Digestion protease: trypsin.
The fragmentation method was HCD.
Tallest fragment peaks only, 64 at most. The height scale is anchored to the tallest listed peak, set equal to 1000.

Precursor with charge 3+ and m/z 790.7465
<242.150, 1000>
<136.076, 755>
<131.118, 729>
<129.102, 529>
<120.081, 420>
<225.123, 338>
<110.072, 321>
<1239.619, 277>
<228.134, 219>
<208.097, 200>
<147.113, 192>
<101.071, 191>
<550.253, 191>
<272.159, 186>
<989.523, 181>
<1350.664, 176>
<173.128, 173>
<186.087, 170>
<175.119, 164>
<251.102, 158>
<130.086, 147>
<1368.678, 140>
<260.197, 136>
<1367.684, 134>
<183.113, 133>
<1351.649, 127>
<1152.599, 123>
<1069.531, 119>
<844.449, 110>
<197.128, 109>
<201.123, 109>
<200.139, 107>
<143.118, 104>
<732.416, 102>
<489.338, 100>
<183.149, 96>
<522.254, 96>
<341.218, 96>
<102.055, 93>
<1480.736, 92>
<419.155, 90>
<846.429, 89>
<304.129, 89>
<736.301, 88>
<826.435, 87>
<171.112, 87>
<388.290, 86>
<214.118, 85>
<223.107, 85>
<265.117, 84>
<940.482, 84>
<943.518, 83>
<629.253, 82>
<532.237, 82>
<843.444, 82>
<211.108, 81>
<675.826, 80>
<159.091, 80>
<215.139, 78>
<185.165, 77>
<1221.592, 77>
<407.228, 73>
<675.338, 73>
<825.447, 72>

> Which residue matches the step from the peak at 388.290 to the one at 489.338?
The step is 101.048; threonine (T) has residue mass 101.048 and matches it.

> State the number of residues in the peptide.
Residue count: 20.

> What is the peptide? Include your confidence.
LQVDYTGLIQSYEQNETKLK (0.99)

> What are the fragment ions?
m/z 101.071: Imm-Q
m/z 102.055: Imm-E
m/z 129.102: y1-H2O
m/z 130.086: y1-NH3
m/z 136.076: Imm-Y
m/z 147.113: y1
m/z 225.123: b2-NH3
m/z 242.150: b2
m/z 260.197: y2
m/z 272.159: internal TGL
m/z 341.218: b3
m/z 388.290: y3
m/z 489.338: y4
m/z 675.338: y11-H2O 2+
m/z 675.826: y11-NH3 2+
m/z 732.416: y6
m/z 989.523: y8
m/z 1152.599: y9
m/z 1239.619: y10
m/z 1350.664: y11-NH3
m/z 1367.684: y11
m/z 1368.678: y11 iso1